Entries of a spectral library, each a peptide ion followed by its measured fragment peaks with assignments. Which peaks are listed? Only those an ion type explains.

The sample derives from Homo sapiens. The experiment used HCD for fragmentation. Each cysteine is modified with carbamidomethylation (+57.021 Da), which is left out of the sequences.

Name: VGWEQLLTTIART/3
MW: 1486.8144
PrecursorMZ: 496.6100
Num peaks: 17
102.056 131 y1-H2O
120.067 96 y1
129.102 308 a2
157.097 136 b2
159.091 696 imm(W)
347.203 548 y3
373.150 119 internal GWE
442.280 125 y4-H2O
444.184 96 internal WEQ
460.287 656 y4
472.221 134 b4
561.335 754 y5
600.276 154 b5
662.382 999 y6
713.357 160 b6
757.457 133 y7-H2O
775.472 148 y7
Chance of being right: 0.99

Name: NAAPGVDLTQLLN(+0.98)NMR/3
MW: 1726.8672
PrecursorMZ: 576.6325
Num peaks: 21
101.071 162 imm(Q)
158.093 375 a2
169.061 203 b2-NH3
175.119 377 y1
186.088 761 b2
239.115 83 b3-H2O
240.097 122 b3-NH3
254.150 139 internal PGV
257.125 499 b3
306.159 121 y2
369.177 535 internal PGVD
420.204 602 y3
482.259 181 internal PGVDL
518.203 67 y4-NH3
535.230 999 y4
625.292 148 b7
648.314 833 y5
736.374 151 y13++
761.396 433 y6
889.450 282 y7
990.505 259 y8
Chance of being right: 0.90
Next best: NAAPGVDLTQLLNN(+0.98)MR (0.10)